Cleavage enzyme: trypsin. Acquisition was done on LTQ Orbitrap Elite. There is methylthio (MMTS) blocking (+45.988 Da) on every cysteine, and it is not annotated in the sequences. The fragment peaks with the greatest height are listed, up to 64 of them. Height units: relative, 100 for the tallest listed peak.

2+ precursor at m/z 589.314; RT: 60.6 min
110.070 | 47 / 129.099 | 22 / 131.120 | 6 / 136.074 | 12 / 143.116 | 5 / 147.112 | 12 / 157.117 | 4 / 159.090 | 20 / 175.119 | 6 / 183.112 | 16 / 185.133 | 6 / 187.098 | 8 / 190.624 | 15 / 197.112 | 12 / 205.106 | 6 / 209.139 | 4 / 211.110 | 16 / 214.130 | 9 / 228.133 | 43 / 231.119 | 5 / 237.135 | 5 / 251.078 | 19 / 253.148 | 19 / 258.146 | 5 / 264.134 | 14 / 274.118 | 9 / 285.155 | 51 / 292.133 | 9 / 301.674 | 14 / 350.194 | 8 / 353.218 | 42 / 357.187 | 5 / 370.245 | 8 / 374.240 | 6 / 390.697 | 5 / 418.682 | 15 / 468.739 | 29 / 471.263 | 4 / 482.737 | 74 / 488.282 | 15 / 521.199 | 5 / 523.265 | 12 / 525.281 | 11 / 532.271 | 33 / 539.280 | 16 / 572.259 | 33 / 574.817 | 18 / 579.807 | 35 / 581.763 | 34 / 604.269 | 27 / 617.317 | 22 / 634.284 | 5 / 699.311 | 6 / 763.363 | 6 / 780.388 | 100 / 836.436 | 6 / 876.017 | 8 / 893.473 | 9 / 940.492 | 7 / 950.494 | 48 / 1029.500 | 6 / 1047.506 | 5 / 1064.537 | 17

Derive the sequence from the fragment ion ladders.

The precursor appears at m/z 589.314 with charge 2+; its neutral mass is 1176.613 Da.

y series read C-terminus first; origin at water plus a proton (19.018):
y1 147.112: +128.094 = K
y3 374.240: +227.128 = a gap that fits A + R, or L/I + N, or Q + V (order open)
y4 488.282: +114.042 = N
y6 780.388: +292.106 = a gap that fits E + Y (order open)
y7 893.473: +113.085 = L/I
y8 950.494: +57.021 = G
y9 1064.537: +114.043 = N
Remainder from the last y ion to MH+: 113.08 = L/I

b series read N-terminus first; origin at a proton (1.007):
b2 228.133: +227.126 = a gap that fits A + R, or L/I + N, or Q + V (order open)
b3 285.155: +57.022 = G

The steps fix LNGL<292.106>N<227.128>K, where a mass stands for residues that they leave open. Read L as L or I.

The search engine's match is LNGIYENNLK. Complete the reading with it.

- YE: calculated 292.106, observed 292.106
- NL: calculated 227.127, observed 227.128
The whole peptide comes to 1176.614 Da, against 1176.613 measured.

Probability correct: 0.99
Assignments: 780.39 = y6, 285.16 = b3, 950.49 = y8, 228.13 = b2, 1064.54 = y9, 211.11 = b2-NH3, 488.28 = y4, 147.11 = y1, 136.07 = Imm-Y, 893.47 = y7, 763.36 = y6-NH3, 374.24 = y3, 1047.51 = y9-NH3, 521.20 = int YENN, 390.70 = y6++